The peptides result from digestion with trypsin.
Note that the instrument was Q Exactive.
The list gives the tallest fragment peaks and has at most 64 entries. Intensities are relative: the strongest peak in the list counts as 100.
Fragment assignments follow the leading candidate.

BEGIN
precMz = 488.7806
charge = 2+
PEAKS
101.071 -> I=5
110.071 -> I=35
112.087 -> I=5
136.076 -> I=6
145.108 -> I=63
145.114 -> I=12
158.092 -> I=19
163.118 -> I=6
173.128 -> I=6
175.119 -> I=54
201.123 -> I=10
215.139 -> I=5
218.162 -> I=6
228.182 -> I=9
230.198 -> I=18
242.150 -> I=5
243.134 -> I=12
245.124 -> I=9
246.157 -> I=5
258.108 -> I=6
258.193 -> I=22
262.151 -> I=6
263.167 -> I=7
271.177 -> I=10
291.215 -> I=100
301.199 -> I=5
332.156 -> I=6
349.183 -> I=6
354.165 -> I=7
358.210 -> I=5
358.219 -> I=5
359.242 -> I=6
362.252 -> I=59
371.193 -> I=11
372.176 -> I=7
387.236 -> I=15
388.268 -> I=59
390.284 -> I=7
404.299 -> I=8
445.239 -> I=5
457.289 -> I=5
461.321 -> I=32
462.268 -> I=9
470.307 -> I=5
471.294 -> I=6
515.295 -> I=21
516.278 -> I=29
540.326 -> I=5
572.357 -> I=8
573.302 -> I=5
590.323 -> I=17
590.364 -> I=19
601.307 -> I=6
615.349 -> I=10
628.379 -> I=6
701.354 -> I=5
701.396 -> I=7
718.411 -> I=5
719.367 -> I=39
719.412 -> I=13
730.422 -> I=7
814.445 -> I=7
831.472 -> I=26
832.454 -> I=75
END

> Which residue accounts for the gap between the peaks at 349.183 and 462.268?
They sit 113.085 apart, and that matches leucine or isoleucine (L/I) (residue mass 113.084).

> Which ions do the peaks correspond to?
175.119: y1
262.151: y2
349.183: y3
462.268: y4
590.323: y5
719.367: y6
258.193: b1
387.236: b2
515.295: b3
628.379: b4
158.092: y1-NH3
245.124: y2-NH3
332.156: y3-NH3
445.239: y4-NH3
573.302: y5-NH3
701.354: y6-H2O
230.198: a1
359.242: a2
371.193: int(EQL)
101.071: imm. Q
112.087: imm. R-NH3
145.108: intact tag

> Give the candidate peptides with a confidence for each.
(+144.10)-IEQLSSR
Probability: 99%

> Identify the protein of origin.
Endoribonuclease LACTB2 (Lactb2, Q99KR3), residues 8 to 14.

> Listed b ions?
b1, b2, b3 and b4.

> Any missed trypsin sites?
Missed cleavages: none.